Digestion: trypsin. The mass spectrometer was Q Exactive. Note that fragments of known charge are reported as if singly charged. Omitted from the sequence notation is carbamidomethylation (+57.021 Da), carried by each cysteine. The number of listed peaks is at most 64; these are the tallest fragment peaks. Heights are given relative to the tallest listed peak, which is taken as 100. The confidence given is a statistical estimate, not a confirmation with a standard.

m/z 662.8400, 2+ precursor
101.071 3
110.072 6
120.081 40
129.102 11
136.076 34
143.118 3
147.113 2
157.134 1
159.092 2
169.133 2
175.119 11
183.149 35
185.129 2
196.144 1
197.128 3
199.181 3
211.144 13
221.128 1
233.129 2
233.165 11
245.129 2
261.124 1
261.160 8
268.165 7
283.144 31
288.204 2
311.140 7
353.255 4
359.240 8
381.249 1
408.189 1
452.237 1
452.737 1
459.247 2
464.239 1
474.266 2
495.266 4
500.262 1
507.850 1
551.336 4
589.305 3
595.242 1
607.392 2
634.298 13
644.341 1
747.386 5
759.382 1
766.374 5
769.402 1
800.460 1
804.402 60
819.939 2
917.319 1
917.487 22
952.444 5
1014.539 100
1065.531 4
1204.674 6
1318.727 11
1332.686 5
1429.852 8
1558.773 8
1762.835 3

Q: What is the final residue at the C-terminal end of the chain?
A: Arginine (R)

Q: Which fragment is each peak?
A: 120.081 (Imm-F), 136.076 (Imm-Y), 157.134 (int AI-CO), 175.119 (y1+), 183.149 (int PL-CO), 185.129 (int AI), 211.144 (int PL), 233.129 (int YP-CO), 261.124 (int YP), 268.165 (int PLG), 283.144 (a2+), 288.204 (y2+), 311.140 (b2+), 359.240 (y3+), 381.249 (int PLGL), 408.189 (b3+), 459.247 (y8++), 474.266 (y4+), 589.305 (y10++), 634.298 (y5+), 747.386 (y6+), 804.402 (y7+), 917.487 (y8+), 1014.539 (y9+)

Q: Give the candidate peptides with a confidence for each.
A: FYPLGLCDAIR
Assignment confidence: 99%

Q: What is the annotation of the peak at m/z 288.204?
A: The signal at m/z 288.204 is annotated y2+: the last 2 residues (IR), charge 1+.

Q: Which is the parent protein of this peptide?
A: Uncharacterized protein (NEMVEDRAFT_v1g208016, A7S7J3), residues 185 to 195 (not unique: other genes encoding it, 5).

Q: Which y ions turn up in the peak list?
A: y1, y2, y3, y4, y5, y6, y7, y8, y9 and y10.